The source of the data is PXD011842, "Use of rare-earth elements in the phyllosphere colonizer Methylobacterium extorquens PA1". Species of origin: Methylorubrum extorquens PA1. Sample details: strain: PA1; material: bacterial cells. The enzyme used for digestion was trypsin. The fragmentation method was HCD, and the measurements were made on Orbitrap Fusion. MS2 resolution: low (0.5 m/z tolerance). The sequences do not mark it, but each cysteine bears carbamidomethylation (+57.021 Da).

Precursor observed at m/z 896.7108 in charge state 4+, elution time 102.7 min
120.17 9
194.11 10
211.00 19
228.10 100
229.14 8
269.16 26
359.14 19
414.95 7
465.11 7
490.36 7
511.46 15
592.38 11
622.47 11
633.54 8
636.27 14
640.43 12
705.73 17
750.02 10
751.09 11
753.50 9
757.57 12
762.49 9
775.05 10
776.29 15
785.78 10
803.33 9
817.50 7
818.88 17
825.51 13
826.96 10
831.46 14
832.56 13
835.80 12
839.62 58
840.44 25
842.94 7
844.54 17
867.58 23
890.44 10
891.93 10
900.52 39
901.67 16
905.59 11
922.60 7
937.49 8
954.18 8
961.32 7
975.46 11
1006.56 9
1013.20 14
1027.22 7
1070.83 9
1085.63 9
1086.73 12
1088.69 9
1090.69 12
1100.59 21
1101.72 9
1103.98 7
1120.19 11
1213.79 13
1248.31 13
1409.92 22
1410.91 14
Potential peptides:
1. VQMFSGGNRLPAGPFTDMPGNPVLSLFLENHLK, high
Modifications: none; Chemical formula: C162H251N43O45S2; Monoisotopic mass: 3582.8116 Da; Mass error: +0.7 ppm; Matched intensity: 47%; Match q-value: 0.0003; Observed mass: 3582.814 Da; Residues the ladder does not order: V1-Q2, S5-L10, P11-A12, G13-P14, T16-M18, P19-G20, P22-V23, S25-L26, N30-K33
Peak identities: 511.46: y4+, 640.43: y5+, 753.50: y6+, 900.52: y7+, 1100.59: y9+, 1213.79: y10+, 1409.92: y12+, 762.49: y13++, 839.62: y15++, 1013.20: y18++, 1086.73: y19++, 776.29: y21+++, 1027.22: y29+++, 228.10: b2+, 359.14: b3+, 1090.69: b10+, 803.33: b8-H2O+, 120.17: imm. F, 901.67: y7+ isotope, 1101.72: y9+ isotope, 1410.91: y12+ isotope